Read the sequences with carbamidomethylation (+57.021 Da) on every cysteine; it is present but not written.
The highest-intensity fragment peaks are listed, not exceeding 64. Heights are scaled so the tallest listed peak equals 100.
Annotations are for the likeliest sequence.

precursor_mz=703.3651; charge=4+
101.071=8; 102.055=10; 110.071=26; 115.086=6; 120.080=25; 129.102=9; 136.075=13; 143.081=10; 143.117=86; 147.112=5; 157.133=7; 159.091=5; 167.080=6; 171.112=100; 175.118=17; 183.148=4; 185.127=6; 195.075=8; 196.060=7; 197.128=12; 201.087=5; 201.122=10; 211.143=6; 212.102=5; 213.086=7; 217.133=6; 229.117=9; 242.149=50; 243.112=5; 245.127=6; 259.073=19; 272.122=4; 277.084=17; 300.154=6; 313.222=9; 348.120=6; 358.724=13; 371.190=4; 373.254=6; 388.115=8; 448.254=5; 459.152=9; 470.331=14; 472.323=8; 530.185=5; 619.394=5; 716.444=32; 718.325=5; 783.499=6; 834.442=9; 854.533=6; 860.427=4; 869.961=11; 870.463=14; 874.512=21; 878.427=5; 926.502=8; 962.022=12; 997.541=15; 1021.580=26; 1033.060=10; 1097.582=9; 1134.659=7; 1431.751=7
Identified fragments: y1 +R (175.118), y3 +VV (373.254), y4 +V (472.323), y5 +F (619.394), y6 +P (716.444), y6++ (358.724), y8 +GT (874.512), y9 +F (1021.580), y10 +L (1134.659), y12 +CH (1431.751), y14++ +HV (834.442), y15++ +A (869.961), y16++ +I (926.502), y17++ +A (962.022), y18++ +A (997.541), y19++ +A (1033.060), y20++ +E (1097.582), b2 +VA (171.112), b3 +A (242.149), a2 (143.117), internal-AA-CO (115.086), internal-AA (143.081), internal-AI-CO (157.133), internal-AI (185.127), internal-EA (201.087), internal-VE-CO (201.122), internal-PF-CO (217.133), internal-VE (229.117), internal-PF (245.127), internal-EM(ox)-H2O (259.073), internal-EAA (272.122), internal-EM(ox) (277.084), internal-AVE (300.154), internal-M(ox)EA (348.120), internal-AAVE (371.190), imm E (102.055), imm H (110.071), imm F (120.080), y15++ M+1 (870.463)
Putative peptide: VAAVEM(ox)EAAAIAHVCHLFGTPFVVVR, 99%
Precursor error: -3.4 ppm
Bonds covered: 18 of 25
Observed mass: 2809.431 Da
Order taken from the database: V1-A2, V4-M6, H13-V14, C15-H16, G19-T20

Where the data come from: Proteins were subjected to digestion with trypsin. Acquisition details: instrument Q Exactive HF, fragmentation HCD.